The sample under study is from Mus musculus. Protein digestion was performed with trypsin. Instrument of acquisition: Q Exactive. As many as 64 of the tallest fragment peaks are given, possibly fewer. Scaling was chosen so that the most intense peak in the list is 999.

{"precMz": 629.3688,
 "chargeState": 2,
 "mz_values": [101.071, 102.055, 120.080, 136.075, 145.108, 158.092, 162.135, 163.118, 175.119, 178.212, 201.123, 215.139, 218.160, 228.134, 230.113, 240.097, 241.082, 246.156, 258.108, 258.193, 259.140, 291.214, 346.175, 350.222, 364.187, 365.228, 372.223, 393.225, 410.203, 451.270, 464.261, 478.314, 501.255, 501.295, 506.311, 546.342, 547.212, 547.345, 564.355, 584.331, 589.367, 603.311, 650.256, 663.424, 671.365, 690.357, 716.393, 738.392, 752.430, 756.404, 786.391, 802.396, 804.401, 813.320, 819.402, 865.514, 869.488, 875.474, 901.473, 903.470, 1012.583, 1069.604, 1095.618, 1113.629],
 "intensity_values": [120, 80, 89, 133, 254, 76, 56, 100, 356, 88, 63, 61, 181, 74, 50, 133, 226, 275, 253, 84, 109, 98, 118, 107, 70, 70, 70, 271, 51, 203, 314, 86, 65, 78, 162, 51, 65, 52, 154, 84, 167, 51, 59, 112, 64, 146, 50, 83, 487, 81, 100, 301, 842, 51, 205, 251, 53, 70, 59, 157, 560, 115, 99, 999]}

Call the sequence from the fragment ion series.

The precursor m/z of 629.3688 at charge 2+ translates to a neutral mass of 1256.723 Da.

From a start of water plus a proton (19.018), the y ions read from the C-terminal end:
y1 175.119: +156.101 = R
y ion 589.367: +414.248 = residues not identified by this step
y ion 752.430: +163.063 = Y
y ion 865.514: +113.084 = L/I
y ion 1012.583: +147.069 = F
Mass difference, last y ion to MH+: 245.15 = T with the terminal +144.10

Start at 1.007 (a proton) and follow the b series from the N-terminus:
b1 246.156: +245.149 = T with the terminal +144.10
b2 393.225: +147.069 = F
b3 506.311: +113.086 = L/I
b5 756.404: +250.093 = tentatively S + Y, order unknown
b6 869.488: +113.084 = L/I
MH+ less water exceeds the last b ion by 370.23, corresponding to residues not identified by this step

Joining the ladders at b 756.404 and y 589.367: 87.03 = S
Joining the ladders at b 869.488 and y 175.119: 214.13 = tentatively L/I + T, order unknown

Combined: [iTRAQ4plex]-TFLYSL[214.13]R. These steps give only the mass of each gap. Each L may be isoleucine.

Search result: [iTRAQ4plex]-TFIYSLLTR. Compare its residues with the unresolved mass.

214.13: LT, 214.132 by calculation
Calculated mass 1256.725 Da; observed 1256.723 Da.

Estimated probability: 99%
Peaks accounted for: 120.08: immonium F; 136.08: immonium Y; 145.11: cleaved tag; 158.09: y(1)-NH3; 175.12: y(1); 218.16: a(1); 246.16: b(1); 259.14: y(2)-NH3; 346.18: internal IYS-H2O; 364.19: internal IYS; 365.23: a(2); 372.22: y(3)-NH3; 393.23: b(2); 478.31: a(3); 506.31: b(3); 589.37: y(5); 738.39: b(5)-H2O; 752.43: y(6); 756.40: b(5); 865.51: y(7); 869.49: b(6); 1012.58: y(8)